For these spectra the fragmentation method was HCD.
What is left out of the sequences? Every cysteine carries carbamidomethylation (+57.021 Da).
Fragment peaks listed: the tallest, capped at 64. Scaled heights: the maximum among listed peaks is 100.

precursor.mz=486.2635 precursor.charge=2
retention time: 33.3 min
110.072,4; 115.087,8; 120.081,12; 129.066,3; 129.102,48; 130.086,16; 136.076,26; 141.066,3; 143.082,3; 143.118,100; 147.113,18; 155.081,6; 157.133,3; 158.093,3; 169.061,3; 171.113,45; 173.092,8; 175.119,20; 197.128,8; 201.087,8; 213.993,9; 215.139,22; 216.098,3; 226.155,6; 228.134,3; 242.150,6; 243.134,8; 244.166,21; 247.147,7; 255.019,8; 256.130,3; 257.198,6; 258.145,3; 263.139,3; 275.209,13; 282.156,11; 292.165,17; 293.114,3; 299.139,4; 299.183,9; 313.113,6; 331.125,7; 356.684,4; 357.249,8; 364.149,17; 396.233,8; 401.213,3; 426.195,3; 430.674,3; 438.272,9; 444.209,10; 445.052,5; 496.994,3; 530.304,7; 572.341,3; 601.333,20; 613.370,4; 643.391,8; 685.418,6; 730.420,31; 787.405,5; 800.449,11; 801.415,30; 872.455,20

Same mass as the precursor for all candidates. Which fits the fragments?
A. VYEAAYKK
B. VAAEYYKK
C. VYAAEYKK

B. Matched fragment ions of the b and y series: 5 for A, 9 for B and 5 for C.

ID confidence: 0.99
Peak identities: 115.087 is internal-AA-CO; 129.102 is y1-H2O; 130.086 is y1-NH3; 136.076 is Y immonium; 143.082 is internal-AA; 143.118 is a2; 147.113 is y1; 171.113 is b2; 173.092 is internal-AE-CO; 201.087 is internal-AE; 242.150 is b3; 257.198 is y2-H2O; 275.209 is y2; 292.165 is internal-YK; 293.114 is internal-EY; 356.684 is y5-H2O^2; 364.149 is internal-AEY; 401.213 is y6^2; 438.272 is y3; 601.333 is y4; 801.415 is y6; 872.455 is y7